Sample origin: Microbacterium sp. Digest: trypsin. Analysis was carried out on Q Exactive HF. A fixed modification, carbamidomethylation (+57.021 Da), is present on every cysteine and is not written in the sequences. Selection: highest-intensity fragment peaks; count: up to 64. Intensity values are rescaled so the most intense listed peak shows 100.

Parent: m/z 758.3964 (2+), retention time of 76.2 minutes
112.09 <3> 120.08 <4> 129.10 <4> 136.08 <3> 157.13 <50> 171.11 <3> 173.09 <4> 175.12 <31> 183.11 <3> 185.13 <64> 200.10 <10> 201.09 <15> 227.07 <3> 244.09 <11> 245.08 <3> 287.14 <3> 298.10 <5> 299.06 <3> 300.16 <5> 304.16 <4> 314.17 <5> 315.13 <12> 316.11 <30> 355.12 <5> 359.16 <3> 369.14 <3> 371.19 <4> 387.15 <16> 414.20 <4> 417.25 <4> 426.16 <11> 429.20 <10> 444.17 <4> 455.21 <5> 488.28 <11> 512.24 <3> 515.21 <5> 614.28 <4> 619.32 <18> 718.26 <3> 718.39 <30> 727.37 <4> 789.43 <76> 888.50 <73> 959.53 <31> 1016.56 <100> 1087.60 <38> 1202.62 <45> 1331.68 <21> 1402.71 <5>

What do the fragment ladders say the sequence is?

The precursor has m/z 758.3964 and charge 2+, which gives a neutral mass of 1514.778 Da.

The y ladder begins at 19.018 (water plus a proton) and is read from the C-terminus:
y1 175.12: +156.10 = R
y2 304.16: +129.04 = E
y3 417.25: +113.09 = L/I
y4 488.28: +71.03 = A
y5 619.32: +131.04 = M
y6 718.39: +99.07 = V
y7 789.43: +71.04 = A
y8 888.50: +99.07 = V
y9 959.53: +71.03 = A
y10 1016.56: +57.03 = G
y11 1087.60: +71.04 = A
y12 1202.62: +115.02 = D
y14 1402.71: +200.09 = a gap that could be A + E
Last y ion to whole peptide (MH+): 113.08 = L/I

b series, N-terminal residue first, counted from a proton (1.007):
b2 185.13: +184.12 = a gap that could be A + L/I
b3 314.17: +129.04 = E
b4 429.20: +115.03 = D
b? 727.37: +298.17 = a stretch of undetermined residues

b 185.13 plus y 1402.71 differs from the neutral mass plus two protons by 71.05 = A

For the matched peptide, IAEDAGAVAVMALER, the calculated mass is 1514.776 Da. The ladders do not distinguish L from I.

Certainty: firm, 99%
Fragment assignments: Imm-R-NH3 at 112.09 | a2 at 157.13 | internal AV at 171.11 | internal AE-CO at 173.09 | y1 at 175.12 | b2 at 185.13 | internal AGA at 200.10 | internal AE at 201.09 | internal ED-H2O at 227.07 | internal DAG at 244.09 | internal ED at 245.08 | y2-NH3 at 287.14 | internal AED-H2O at 298.10 | y2 at 304.16 | b3 at 314.17 | internal DAGA at 315.13 | internal AED at 316.11 | internal AEDA at 387.15 | y3 at 417.25 | b4 at 429.20 | y4 at 488.28 | y5 at 619.32 | y6 at 718.39 | b8 at 727.37 | y7 at 789.43 | y8 at 888.50 | y9 at 959.53 | y10 at 1016.56 | y11 at 1087.60 | y12 at 1202.62 | y14 at 1402.71